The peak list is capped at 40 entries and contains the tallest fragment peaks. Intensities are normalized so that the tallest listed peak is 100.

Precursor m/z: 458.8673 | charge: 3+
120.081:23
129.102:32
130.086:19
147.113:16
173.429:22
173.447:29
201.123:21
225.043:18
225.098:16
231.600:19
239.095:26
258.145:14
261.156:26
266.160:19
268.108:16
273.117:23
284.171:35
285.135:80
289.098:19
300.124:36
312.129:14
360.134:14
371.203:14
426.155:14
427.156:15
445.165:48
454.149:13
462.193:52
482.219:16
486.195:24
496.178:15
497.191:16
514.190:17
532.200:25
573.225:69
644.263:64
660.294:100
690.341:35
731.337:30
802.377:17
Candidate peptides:
#1 FHC[+57.0215]QAASDSSHK (99%)
Molecular formula: C56H83N19O20S
Share of listed intensity explained: 60%
Measured neutral mass: 1373.580 Da
Assigned peaks: 147.113 y_1, 284.171 y_2, 371.203 y_3, 660.294 y_6, 731.337 y_7, 802.377 y_8, 285.135 b_2, 445.165 b_3, 573.225 b_4, 644.263 b_5, 129.102 y_1-H2O, 130.086 y_1-NH3, 266.160 y_2-H2O, 427.156 b_3-H2O, 225.098 internal SH, 289.098 internal C[+57.0215]Q, 312.129 internal SSH, 360.134 internal C[+57.0215]QA, 426.155 internal HC[+57.0215]Q, 497.191 internal HC[+57.0215]QA, 120.081 immonium F

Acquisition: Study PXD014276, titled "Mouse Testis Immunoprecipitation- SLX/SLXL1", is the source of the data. The specimen is from Mus musculus. Immunoprecipitation of SLX/SLXL1 from mouse testis lysate followed by mass spectrometry. Testes from wild type, Slx knockout, Slxl1 knockout and double knockout males were compared to identify interacting proteins. Recorded for this sample: material: testis lysate; treatment: SLX/SLXL1 antibody immunoprecipitation. Proteins were digested with trypsin. The spectra were recorded with HCD fragmentation.